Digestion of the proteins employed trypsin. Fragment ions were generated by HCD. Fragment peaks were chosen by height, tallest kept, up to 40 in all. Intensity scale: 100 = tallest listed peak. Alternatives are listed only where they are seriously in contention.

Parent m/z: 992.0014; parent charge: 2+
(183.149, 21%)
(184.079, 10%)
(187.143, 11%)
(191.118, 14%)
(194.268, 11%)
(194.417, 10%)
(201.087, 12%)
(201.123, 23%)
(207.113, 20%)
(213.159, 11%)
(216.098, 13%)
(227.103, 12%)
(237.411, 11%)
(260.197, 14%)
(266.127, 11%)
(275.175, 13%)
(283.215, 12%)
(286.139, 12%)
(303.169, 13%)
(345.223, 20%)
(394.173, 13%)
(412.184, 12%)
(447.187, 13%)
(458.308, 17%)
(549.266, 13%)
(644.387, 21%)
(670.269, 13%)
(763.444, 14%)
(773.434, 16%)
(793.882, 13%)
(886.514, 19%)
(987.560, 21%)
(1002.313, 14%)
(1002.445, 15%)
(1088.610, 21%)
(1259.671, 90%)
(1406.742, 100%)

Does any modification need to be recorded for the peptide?
No reportable modification.

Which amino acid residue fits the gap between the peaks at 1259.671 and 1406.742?
Taking the difference yields 147.071, in agreement with phenylalanine (F), residue mass 147.068.

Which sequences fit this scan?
{"FSGDGLFGNTTLEWLGIR": "99%"}

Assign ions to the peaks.
207.113: a2, 216.098: int. NT, 286.139: int. DGL, 345.223: y3, 458.308: y4, 644.387: y5, 773.434: y6, 886.514: y7, 987.560: y8, 1088.610: y9, 1259.671: y11, 1406.742: y12

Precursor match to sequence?
Calc. m/z 992.0022, error -0.8 ppm.

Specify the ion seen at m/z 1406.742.
The ion y12 gives the peak at m/z 1406.742; it corresponds to the last 12 residues (FGNTTLEWLGIR), charge 1+.

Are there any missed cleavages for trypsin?
Missed sites: 0.